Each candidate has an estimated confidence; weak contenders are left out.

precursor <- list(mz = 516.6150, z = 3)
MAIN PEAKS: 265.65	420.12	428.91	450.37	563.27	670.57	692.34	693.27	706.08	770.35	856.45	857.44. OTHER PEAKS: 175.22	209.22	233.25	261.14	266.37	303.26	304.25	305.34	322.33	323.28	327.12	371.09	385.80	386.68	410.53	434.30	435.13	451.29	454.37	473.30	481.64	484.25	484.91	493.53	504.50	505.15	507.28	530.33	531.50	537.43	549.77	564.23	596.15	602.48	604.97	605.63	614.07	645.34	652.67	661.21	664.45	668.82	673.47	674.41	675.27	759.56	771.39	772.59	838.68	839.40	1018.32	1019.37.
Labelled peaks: y1 +R 175.22, y2 +K 303.26, y4 +GI 473.30, y5 +G 530.33, y5^2+ 265.65, y6 +D 645.34, y8 +PN 856.45, y8^2+ 428.91, y10^2+ +LE 549.77, y12^2+ +LQ 670.57, y13^2+ +A 706.08, b3 +HAL 322.33, b4 +Q 450.37, b5 +L 563.27, b6 +E 692.34, y8-NH3 839.40, b3-H2O 304.25, b6-H2O 674.41, y8-NH3^2+ or y8-H2O^2+ 420.12, b4 isotope 451.29, y5 isotope 531.50, b5 isotope 564.23, b6 isotope 693.27, y8 isotope 857.44
Matches:
1. HALQLEPNDGGIKR: 99%
Modified residues: none | Error: +1.0 ppm | Bonds covered: 11 of 13 | Observed mass: 1546.823 Da

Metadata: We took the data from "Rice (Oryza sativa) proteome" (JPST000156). Material from Oryza sativa was analysed. The sample: material: undifferentiated cultured cells; extract: tryptic digest; fraction: IEF fraction 4. Enzyme used for proteolysis: trypsin. Acquisition instrument: LTQ Orbitrap. Fragment masses are of low resolution, good to about 0.5 m/z.